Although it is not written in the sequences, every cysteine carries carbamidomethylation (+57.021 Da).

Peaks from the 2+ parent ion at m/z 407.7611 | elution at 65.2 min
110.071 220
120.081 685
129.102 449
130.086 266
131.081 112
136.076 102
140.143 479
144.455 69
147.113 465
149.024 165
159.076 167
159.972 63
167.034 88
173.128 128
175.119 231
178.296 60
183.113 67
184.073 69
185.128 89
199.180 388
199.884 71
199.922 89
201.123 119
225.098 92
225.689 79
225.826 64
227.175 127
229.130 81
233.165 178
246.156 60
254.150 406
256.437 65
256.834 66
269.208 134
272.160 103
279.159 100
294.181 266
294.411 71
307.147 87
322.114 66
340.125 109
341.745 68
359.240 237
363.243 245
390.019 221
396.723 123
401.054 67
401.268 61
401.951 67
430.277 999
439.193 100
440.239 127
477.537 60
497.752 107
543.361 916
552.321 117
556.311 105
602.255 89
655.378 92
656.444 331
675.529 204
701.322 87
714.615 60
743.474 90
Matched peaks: 175.119: y1 +R; 246.156: y2 +A; 359.240: y3 +L; 430.277: y4 +A; 543.361: y5 +L; 656.444: y6 +L; 743.474: y7 +S; 159.076: b2 +AS; 272.160: b3 +L; 229.130: y2-NH3; 254.150: b3-H2O; 131.081: a2
Likeliest peptide: ASLLALAR
Confidence: 99%
Monoisotopic mass: 813.5072 Da | Precursor error: +0.5 ppm | Intensity explained: 33% | Backbone bonds with an ion: 7 of 7 | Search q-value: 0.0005 | Observed mass: 813.508 Da | Order not shown by the fragments: none

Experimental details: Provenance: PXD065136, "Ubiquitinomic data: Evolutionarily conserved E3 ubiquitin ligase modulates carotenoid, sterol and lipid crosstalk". The material is from Phaffia rhodozyma. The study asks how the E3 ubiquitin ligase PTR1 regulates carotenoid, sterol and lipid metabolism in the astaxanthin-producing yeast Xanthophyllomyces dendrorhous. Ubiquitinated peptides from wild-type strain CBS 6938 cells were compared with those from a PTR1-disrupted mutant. Sample details: strain: CBS 6938; material: cells; time: 12 h culture; extract: K-ε-GG ubiquitin remnant peptide enrichment. Proteins were subjected to digestion with trypsin. Run on Q Exactive HF-X, fragmented with HCD.